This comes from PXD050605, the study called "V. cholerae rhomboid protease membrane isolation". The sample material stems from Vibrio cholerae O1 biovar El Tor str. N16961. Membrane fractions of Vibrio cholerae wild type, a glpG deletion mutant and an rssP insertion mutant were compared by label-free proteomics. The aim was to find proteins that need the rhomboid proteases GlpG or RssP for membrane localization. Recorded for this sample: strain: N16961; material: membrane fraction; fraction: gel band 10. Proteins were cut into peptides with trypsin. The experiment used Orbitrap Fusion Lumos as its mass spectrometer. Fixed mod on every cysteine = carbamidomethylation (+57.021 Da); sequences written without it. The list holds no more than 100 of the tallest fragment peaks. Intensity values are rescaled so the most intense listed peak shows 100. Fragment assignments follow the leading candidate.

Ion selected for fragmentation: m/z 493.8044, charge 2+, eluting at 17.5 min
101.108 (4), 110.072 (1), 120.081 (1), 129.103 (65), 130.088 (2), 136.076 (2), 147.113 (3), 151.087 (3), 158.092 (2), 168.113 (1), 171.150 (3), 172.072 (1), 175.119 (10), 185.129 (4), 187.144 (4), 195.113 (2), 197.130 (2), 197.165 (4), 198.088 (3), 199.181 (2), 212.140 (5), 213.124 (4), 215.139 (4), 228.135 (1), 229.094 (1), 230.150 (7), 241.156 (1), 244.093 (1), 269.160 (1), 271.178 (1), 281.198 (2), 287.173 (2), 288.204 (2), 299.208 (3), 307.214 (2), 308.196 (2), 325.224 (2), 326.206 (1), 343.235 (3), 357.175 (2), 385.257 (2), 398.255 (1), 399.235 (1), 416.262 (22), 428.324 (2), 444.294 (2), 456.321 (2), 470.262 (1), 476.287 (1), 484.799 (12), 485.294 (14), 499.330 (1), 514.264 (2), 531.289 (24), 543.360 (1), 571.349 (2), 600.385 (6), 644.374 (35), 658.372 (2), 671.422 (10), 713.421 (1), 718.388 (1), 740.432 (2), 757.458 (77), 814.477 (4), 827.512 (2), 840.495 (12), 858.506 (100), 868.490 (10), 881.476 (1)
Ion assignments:
| m/z | ion |
|---|---|
| 175.119 | y1 +R |
| 288.204 | y2 +L |
| 416.262 | y3 +Q |
| 531.289 | y4 +D |
| 644.374 | y5 +I |
| 757.458 | y6 +L |
| 858.506 | y7 +T |
| 230.150 | b2 +KT |
| 343.235 | b3 +L |
| 456.321 | b4 +I |
| 571.349 | b5 +D |
| 158.092 | y1-NH3 |
| 271.178 | y2-NH3 |
| 398.255 | y3-H2O |
| 399.235 | y3-NH3 |
| 514.264 | y4-NH3 |
| 740.432 | y6-NH3 |
| 840.495 | y7-H2O |
| 212.140 | b2-H2O |
| 213.124 | b2-NH3 |
| 325.224 | b3-H2O |
| 326.206 | b3-NH3 |
| 101.108 | a1 |
| 428.324 | a4 |
| 484.799 | precursor-H2O++ |
| 485.294 | precursor-NH3++ |
| 187.144 | internal-TL-CO |
| 197.130 | internal-TL-H2O |
| 215.139 | internal-TL |
| 244.093 | internal-DQ |
| 357.175 | internal-IDQ |
| 470.262 | internal-LIDQ |
Candidates:
1. KTLIDQLR | 0.99
Modified residues: none | Elemental formula: C43H79N13O13 | Theoretical neutral mass: 985.5920 Da | Mass error: +2.2 ppm | Bonds covered: 7 of 7 | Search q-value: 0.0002 | Neutral mass: 985.594 Da | Order not shown by the fragments: none